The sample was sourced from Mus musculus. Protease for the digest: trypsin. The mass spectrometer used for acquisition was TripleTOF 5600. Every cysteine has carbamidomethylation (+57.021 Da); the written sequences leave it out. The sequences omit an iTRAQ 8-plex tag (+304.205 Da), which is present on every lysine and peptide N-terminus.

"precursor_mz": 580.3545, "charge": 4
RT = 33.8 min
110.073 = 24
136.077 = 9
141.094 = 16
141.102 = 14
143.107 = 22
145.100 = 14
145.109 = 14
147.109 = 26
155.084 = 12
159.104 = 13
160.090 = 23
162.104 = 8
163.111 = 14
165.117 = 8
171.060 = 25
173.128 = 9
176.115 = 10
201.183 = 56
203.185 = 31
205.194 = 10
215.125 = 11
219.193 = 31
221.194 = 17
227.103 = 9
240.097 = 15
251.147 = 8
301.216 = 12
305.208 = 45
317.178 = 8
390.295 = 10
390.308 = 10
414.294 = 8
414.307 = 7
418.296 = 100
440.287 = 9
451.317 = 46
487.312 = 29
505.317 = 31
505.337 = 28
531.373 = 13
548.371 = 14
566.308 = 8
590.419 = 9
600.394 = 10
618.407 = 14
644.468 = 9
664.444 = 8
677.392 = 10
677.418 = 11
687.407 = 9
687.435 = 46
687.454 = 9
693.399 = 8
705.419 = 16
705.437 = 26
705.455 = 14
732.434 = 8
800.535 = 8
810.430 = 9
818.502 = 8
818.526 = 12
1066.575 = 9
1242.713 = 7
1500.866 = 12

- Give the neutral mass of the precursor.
  2317.389 Da, where the mass equals 4 times (m/z − 1.00728).

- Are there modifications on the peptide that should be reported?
  No, there is none to report.

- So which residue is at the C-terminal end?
  K, lysine.

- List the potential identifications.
  1) ISLSILQQQLGRPEK: confident

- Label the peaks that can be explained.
  451.317 → y1
677.418 → y3
1500.866 → y10
418.296 → b1
505.337 → b2
618.407 → b3
705.437 → b4
818.526 → b5
1242.713 → y8-NH3
487.312 → b2-H2O
600.394 → b3-H2O
687.435 → b4-H2O
390.295 → a1
590.419 → a3